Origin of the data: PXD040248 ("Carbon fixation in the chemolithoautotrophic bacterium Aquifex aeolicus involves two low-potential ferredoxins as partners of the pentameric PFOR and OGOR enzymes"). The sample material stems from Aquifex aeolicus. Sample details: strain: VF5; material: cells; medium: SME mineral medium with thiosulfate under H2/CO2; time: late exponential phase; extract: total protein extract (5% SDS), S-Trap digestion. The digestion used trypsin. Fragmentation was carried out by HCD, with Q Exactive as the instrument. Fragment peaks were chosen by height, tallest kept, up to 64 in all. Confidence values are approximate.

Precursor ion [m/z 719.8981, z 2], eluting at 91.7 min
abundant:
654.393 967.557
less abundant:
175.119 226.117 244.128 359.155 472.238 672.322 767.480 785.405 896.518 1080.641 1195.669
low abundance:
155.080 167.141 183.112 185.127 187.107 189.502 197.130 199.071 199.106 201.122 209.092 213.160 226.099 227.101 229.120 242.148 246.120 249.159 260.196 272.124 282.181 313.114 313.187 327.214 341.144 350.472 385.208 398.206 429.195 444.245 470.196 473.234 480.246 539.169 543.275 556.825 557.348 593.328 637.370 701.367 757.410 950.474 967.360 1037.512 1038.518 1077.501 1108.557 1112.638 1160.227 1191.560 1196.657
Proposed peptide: DKDIAEIPPLTAR (99%)
Elemental formula: C63H107N17O21
Mass error: -0.8 ppm
Share of listed intensity explained: 76%
Bond coverage: 8 of 12
From protein: Outer membrane protein c (oprC, O66812)
Position in protein: 571-583
Organism: Aquifex aeolicus
Order not shown by the fragments: D1-K2, P9-A12
Interpreted peaks:
y1	175.119
int. IA	185.127
int. DI-CO	201.122
b2-H2O	226.117
b2-NH3	227.101
int. DI	229.120
b2	244.128
b3-H2O	341.144
b3	359.155
int. DIAE	429.195
a4	444.245
b4	472.238
b5	543.275
y5	557.348
y6-NH3	637.370
y6	654.393
b6	672.322
a7	757.410
y7	767.480
b7	785.405
y8	896.518
y9	967.557
y10	1080.641
y11	1195.669